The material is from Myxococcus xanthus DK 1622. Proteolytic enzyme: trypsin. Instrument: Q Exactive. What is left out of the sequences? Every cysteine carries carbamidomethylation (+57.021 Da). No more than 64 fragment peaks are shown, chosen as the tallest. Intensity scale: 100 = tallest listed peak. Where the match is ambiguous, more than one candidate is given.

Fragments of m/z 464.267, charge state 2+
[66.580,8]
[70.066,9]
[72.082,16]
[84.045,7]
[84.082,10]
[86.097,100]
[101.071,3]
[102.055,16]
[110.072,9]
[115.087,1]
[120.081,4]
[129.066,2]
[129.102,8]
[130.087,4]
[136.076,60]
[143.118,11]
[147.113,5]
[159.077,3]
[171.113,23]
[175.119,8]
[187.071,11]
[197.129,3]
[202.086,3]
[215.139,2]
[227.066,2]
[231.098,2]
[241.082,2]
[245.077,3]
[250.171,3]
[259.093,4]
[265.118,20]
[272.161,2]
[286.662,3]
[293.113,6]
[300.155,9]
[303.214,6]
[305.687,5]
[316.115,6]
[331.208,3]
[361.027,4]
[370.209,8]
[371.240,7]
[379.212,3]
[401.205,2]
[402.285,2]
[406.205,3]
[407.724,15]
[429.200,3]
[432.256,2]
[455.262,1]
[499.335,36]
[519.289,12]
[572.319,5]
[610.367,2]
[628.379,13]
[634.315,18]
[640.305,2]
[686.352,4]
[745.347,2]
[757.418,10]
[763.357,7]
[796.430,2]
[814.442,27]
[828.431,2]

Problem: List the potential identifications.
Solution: {"LGEEPVRK": "firm"}

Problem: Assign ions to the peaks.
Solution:
- 70.066: P immonium
- 72.082: V immonium
- 84.045: E-18 immonium
- 84.082: K-17 immonium
- 86.097: L/I immonium
- 102.055: E immonium
- 129.102: y1-18
- 130.087: y1-17
- 143.118: a2
- 147.113: y1
- 159.077: GE-28 internal
- 171.113: b2
- 187.071: GE internal
- 197.129: PV internal
- 231.098: EE-28 internal
- 241.082: EE-18 internal
- 250.171: y4^2+
- 259.093: EE internal
- 272.161: a3
- 300.155: b3
- 303.214: y2
- 305.687: y5-18^2+
- 316.115: GEE internal
- 370.209: y6-18^2+
- 379.212: y6^2+
- 401.205: a4
- 402.285: y3
- 407.724: y7^2+
- 429.200: b4
- 455.262: prec-18^2+
- 499.335: y4
- 610.367: y5-18
- 628.379: y5
- 757.418: y6
- 796.430: y7-18
- 814.442: y7
Probably co-isolated: YEDSTGVR [z=2] - y1 175.119, b2 293.113, y3 331.208, y4 432.256, y5 519.289, y6 634.315, y7 763.357